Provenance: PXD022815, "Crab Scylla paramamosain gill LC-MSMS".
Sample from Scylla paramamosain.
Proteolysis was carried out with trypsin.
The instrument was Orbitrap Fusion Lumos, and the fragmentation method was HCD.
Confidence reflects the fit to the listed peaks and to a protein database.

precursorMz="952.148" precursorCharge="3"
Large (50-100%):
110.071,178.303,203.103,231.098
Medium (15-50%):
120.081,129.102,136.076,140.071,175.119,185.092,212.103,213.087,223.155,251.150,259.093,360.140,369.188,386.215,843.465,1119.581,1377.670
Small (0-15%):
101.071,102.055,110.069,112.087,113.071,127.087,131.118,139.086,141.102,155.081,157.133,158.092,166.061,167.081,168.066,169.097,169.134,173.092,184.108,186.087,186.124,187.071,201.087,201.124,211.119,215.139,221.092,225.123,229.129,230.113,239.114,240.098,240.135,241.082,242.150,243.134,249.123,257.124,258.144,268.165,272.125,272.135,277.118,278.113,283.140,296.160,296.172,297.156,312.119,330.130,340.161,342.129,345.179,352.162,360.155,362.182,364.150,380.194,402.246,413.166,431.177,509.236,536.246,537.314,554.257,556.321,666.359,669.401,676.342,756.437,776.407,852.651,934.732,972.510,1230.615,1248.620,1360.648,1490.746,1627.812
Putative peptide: TEEAIQQGKELHIEEFESSLGLPNR
Chance of being right: 99%
Next best: none
PTMs: none
Elemental formula: C123H196N34O44
Calculated mass: 2853.4145 Da
Cleavages seen: 15 of 24
Source protein: Tyrosinase copper-binding domain-containing protein (O3P69_015327, A0AAW0T6A2)
Position in protein: 566-590
Taxon: Scylla paramamosain
Measured neutral mass: 2853.422 Da
Residues whose order the peaks leave open: T1-E2, I5-L11, G21-L22, P23-N24
Peak identities: b2 = 231.10, immonium H = 110.07, a2 = 203.10, y1 = 175.12, y3-NH3 = 369.19, b3 = 360.14, immonium F = 120.08, y3 = 386.22, int(PN) = 212.10, int(LH) = 251.15, y12 = 1377.67, int(LH-CO) = 223.16, y10 = 1119.58, y8 = 843.47, b2-H2O = 213.09, int(EE) = 259.09, y5 = 556.32, immonium E = 102.06, int(ELH) = 380.19, immonium Q = 101.07, b4 = 431.18, y2-NH3 = 272.14, int(EA) = 201.09, y14 = 1627.81, int(GK) = 186.12, int(EE-H2O) = 241.08, int(ELH-H2O) = 362.18, y13 = 1490.75, immonium R-NH3 = 112.09, int(IQ) = 242.15, y9 = 972.51, int(EEA-H2O) = 312.12, y1-NH3 = 158.09, int(QQ-CO) = 229.13, b3-H2O = 342.13, y11 = 1248.62, int(QQ) = 257.12, int(EL-CO) = 215.14, int(EF) = 277.12, int(KE) = 258.14, int(EA-CO) = 173.09, int(QG) = 186.09, int(EF-CO) = 249.12, int(SL) = 201.12, int(HIEE) = 509.24, int(EEA) = 330.13, b4-H2O = 413.17, y7 = 756.44, int(KE-H2O) = 240.14, int(SSLG) = 345.18, int(PN-CO) = 184.11, int(GLP) = 268.17, int(EL) = 243.13, y11-H2O = 1230.62, y6 = 669.40, int(FES) = 364.15, y12-NH3 = 1360.65, int(EL-H2O) = 225.12